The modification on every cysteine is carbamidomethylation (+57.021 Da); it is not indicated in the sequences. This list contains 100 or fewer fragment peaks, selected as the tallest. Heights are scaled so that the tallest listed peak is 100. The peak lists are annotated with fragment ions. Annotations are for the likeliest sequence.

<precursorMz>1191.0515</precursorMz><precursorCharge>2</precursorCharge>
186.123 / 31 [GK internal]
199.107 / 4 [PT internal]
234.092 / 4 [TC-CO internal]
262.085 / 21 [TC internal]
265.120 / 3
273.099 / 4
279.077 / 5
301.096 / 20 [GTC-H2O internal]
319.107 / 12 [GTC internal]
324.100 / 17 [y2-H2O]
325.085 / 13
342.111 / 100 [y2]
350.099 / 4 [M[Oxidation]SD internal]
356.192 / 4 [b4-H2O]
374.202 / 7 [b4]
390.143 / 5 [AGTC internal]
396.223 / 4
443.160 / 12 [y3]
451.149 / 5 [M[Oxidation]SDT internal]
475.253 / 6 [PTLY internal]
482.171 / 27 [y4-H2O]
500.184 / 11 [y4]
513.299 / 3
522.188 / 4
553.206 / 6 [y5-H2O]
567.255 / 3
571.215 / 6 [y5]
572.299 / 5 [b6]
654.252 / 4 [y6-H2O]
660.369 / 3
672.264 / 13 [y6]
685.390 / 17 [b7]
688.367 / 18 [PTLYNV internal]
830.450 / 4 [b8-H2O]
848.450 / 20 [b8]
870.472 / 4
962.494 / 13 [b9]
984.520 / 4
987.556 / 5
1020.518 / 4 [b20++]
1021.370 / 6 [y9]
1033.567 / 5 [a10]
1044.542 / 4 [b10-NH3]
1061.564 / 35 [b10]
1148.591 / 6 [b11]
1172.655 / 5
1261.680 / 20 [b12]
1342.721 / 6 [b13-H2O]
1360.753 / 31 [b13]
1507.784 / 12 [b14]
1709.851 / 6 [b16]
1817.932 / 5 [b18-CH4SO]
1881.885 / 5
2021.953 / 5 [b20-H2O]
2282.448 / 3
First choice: STGKPTLYNVSLVM[Oxidation]SDTAGTCY
Posterior probability: 0.99
PTMs: oxidation on M14 | Molecular formula: C101H161N25O37S2 | Theoretical neutral mass: 2380.0927 Da | Share of listed intensity explained: 89% | Neutral mass: 2380.088 Da | Order taken from the database: S1-K4, P5-T6, S15-D16, C21-Y22

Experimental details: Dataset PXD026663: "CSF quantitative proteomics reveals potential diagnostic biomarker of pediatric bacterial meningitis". Sample: Homo sapiens. Protein digestion was performed with trypsin. Data were collected on Q Exactive. The peak lists were processed by MaxQuant, which moves fragments of known charge to their 1+ m/z.